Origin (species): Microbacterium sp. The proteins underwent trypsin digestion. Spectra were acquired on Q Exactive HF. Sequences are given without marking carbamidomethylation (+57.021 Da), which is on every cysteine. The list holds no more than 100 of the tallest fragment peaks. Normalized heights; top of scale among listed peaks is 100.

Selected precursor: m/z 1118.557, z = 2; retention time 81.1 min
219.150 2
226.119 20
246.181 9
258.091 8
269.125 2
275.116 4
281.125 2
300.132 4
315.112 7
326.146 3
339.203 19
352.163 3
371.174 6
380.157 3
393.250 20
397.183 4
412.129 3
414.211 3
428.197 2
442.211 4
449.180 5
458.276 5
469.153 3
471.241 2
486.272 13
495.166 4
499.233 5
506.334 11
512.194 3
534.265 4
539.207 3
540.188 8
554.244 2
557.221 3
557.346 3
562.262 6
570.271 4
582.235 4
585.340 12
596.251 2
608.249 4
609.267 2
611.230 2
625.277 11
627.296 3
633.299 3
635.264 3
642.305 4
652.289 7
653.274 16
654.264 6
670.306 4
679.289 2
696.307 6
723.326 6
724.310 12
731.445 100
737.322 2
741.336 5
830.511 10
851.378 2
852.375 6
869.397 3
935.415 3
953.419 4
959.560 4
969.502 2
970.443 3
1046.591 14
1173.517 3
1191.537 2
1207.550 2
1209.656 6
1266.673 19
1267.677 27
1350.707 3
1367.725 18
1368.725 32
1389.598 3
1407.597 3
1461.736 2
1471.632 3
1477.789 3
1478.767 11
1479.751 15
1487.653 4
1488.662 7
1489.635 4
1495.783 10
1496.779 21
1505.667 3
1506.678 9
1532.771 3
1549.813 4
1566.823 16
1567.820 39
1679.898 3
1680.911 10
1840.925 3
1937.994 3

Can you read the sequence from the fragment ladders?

The precursor at m/z 1118.557, charge 2+, has a neutral mass of 2235.099 Da.

y fragments, read from the C-terminus, starting with one water and one proton (19.018):
y2 246.181: +227.163 = tentatively K + V, order unknown
y3 393.250: +147.069 = F
y4 506.334: +113.084 = L/I
y6 731.445: +225.111 = tentatively P + Q, order unknown
y7 830.511: +99.066 = V
y8 959.560: +129.049 = E
y9 1046.591: +87.031 = S
y10 1209.656: +163.065 = Y
y11 1266.673: +57.017 = G
y12 1367.725: +101.052 = T
y13 1495.783: +128.058 = Q
y14 1566.823: +71.040 = A
y15 1679.898: +113.075 = L/I
Interval from the last y ion to the full peptide (MH+): 556.21 = an unread stretch

b ions in order from the N-terminus, measured from a proton (1.007):
b? 300.132: +299.125 = an unread stretch
b? 397.183: +97.051 = P
b? 557.221: +160.038 = C(+57.02)
b? 670.306: +113.085 = L/I
b? 741.336: +71.030 = A
b? 869.397: +128.061 = Q
b? 970.443: +101.046 = T
b? 1505.667: +535.224 = an unread stretch

Result: <299.125>PCLAQTGYSEV<225.111>LF<227.163>, incomplete where a mass is shown. L stands for leucine or isoleucine, which have the same mass.

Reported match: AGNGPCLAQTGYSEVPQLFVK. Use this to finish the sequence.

299.125: AGNG, 299.123 by calculation
225.111: PQ, 225.111 by calculation
227.163: VK, 227.163 by calculation
The peptide's calculated mass is 2235.099 Da.

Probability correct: 99%
Peak assignments: 226.119 int PQ; 246.181 y2; 258.091 int PC; 269.125 int NGP; 300.132 b4; 315.112 int GPC; 326.146 int GNGP; 339.203 int PQL; 371.174 int PCL; 380.157 b5-NH3; 393.250 y3; 397.183 b5; 428.197 int GPCL; 442.211 int PCLA; 486.272 int PQLF; 506.334 y4; 539.207 b6-H2O; 540.188 b6-NH3; 557.221 b6; 570.271 int PCLAQ; 585.340 int PQLFV; 642.305 a7; 652.289 b7-H2O; 653.274 b7-NH3; 670.306 b7; 723.326 b8-H2O; 724.310 b8-NH3; 731.445 y6; 741.336 b8; 830.511 y7; 851.378 b9-H2O; 852.375 b9-NH3; 869.397 b9; 953.419 b10-NH3; 959.560 y8; 970.443 b10; 1046.591 y9; 1173.517 b12-NH3; 1209.656 y10; 1266.673 y11; 1267.677 y11 isotope; 1350.707 y12-NH3; 1367.725 y12; 1477.789 y13-H2O; 1478.767 y13-NH3; 1487.653 b15-H2O; 1488.662 b15-NH3; 1495.783 y13; 1505.667 b15; 1566.823 y14; 1679.898 y15